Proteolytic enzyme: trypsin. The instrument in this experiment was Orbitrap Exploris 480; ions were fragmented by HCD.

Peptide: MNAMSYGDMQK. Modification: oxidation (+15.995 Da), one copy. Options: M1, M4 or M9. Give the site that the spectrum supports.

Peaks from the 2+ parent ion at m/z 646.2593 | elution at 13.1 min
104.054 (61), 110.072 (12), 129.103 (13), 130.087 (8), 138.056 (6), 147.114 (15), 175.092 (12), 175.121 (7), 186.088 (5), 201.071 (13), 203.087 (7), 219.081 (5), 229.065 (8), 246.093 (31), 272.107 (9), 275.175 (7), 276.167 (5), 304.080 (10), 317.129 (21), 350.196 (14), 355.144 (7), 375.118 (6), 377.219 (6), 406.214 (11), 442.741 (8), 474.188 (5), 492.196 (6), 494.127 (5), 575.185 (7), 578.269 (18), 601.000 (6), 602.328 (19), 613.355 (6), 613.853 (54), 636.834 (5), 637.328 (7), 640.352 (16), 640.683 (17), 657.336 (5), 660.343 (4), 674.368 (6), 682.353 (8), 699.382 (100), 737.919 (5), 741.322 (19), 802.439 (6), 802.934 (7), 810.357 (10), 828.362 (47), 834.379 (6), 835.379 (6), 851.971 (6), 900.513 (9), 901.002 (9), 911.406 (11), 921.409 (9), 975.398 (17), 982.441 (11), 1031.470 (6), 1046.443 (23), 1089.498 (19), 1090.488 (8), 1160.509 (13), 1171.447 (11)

M4 is the modified position, so the peptide reads MNAM(ox)SYGDMQK. The ions b2 at 246.093, b3 at 317.129 and y9 at 1046.443 fit M4 and not M1. Ion evidence (y5 at 578.269, y6 at 741.322 and y7 at 828.362) fits M4, not M9.

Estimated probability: 0.90
Interpreted peaks:
imm. M 104.054
y7 828.362
b2 246.093
y9 1046.443
b3 317.129
y6 741.322
y5 578.269
y8 975.398
y1 147.114
y1-H2O 129.103
y8-CH4SO 911.406
y3 406.214
y9-CH4SO 982.441
y7-H2O 810.357
y1-NH3 130.087
b2-NH3 229.065
y2 275.175